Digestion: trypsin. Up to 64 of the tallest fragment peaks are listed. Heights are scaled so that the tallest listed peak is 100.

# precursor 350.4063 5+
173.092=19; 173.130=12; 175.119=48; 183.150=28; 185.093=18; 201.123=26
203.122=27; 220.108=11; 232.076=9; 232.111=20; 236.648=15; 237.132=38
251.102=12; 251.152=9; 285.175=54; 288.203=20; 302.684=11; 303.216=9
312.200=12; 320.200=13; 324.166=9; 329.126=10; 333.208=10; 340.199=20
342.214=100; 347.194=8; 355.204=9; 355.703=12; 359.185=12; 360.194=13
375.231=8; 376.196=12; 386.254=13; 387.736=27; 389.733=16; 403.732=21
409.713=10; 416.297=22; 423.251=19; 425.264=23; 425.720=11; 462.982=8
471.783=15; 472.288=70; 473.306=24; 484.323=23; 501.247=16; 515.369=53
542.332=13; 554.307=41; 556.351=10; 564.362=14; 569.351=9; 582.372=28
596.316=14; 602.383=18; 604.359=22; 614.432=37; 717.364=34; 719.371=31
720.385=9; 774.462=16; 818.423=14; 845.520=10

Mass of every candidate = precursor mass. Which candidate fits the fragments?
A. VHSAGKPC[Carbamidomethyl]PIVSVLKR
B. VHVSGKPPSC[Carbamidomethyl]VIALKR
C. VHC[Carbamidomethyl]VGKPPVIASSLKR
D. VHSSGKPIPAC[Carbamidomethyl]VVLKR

D

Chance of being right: 99%
Fragment ions: 175.12 (y1) | 237.13 (b2) | 303.22 (y2) | 324.17 (b3) | 329.13 (PAC[Carbamidomethyl] internal) | 347.19 (b7(2+)) | 387.74 (y6(2+)) | 403.73 (b8(2+)) | 416.30 (y3) | 423.25 (y7(2+)) | 471.78 (y8(2+)) | 515.37 (y4) | 596.32 (b6) | 614.43 (y5) | 774.46 (y6)